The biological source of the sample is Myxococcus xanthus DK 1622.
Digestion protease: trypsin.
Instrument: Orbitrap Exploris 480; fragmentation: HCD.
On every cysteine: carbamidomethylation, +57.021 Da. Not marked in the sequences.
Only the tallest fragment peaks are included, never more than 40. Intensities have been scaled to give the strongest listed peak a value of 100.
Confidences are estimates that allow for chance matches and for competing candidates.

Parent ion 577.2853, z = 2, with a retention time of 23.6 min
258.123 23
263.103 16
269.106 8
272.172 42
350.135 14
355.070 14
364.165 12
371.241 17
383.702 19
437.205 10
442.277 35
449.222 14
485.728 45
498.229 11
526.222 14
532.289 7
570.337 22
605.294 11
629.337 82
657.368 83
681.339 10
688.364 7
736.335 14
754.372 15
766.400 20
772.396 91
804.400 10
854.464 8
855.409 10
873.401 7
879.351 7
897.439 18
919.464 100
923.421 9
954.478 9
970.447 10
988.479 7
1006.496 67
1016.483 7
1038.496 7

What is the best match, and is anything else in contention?
FSFDSQAVRP (confidence 99%)

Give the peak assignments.
- 263.103: internal FD
- 272.172: y2
- 350.135: internal SFD
- 364.165: b3-H2O
- 371.241: y3
- 442.277: y4
- 570.337: y5
- 657.368: y6
- 772.396: y7
- 919.464: y8
- 988.479: y9-H2O
- 1006.496: y9
- 1038.496: b9

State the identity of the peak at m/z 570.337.
Identity of m/z 570.337: y5 - the last 5 residues (QAVRP), charge 1+.

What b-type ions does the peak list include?
b9.

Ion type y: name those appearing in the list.
y2, y3, y4, y5, y6, y7, y8 and y9.

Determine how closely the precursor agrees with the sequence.
The calculated value is m/z 577.2855, and the resulting error is -0.3 ppm.